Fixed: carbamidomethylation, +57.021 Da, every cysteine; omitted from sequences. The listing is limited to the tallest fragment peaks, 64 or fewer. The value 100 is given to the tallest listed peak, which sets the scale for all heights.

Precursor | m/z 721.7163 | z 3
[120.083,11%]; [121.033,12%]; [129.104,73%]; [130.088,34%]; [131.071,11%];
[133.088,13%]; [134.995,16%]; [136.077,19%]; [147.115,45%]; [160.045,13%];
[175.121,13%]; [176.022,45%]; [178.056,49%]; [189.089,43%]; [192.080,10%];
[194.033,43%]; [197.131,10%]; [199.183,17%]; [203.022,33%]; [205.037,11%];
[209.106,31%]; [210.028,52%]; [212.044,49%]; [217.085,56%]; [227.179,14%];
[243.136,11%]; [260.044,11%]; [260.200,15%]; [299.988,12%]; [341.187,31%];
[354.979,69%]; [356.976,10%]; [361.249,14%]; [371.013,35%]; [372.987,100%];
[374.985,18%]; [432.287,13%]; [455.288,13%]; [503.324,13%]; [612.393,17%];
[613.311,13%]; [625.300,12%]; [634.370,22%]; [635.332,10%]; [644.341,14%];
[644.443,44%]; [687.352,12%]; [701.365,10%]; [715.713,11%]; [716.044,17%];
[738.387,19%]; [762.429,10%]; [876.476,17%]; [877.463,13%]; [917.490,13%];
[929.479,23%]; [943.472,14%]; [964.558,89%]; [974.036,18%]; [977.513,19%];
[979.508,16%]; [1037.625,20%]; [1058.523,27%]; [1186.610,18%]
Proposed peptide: SELNSRLEEKTNQMAATIK, fairly confident
Mods: none | Calculated mass: 2162.1001 Da | Error: +12.4 ppm | Share of listed intensity explained: 35% | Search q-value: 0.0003 | Protein's organism: Mus musculus | Precursor neutral mass: 2162.127 Da
What each peak is: 129.104 y_1-H2O, 130.088 y_1-NH3, 147.115 y_1, 189.089 a_2, 217.085 b_2, 260.200 y_2, 361.249 y_3, 432.287 y_4, 503.324 y_5, 634.370 y_6, 635.332 b_11-H2O++, 644.341 b_11++, 687.352 b_6, 701.365 b_12++, 715.713 precursor-H2O+++, 716.044 precursor-NH3+++, 762.429 y_7, 876.476 y_8, 917.490 y_16++, 929.479 b_8, 943.472 b_17-H2O++, 974.036 y_17++, 977.513 y_9, 1058.523 b_9, 1186.610 b_10

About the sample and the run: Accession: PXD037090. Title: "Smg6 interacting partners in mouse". The sample was obtained from Mus musculus. Cleavage enzyme: trypsin. Spectra were acquired by HCD fragmentation; the instrument was LTQ Orbitrap Elite.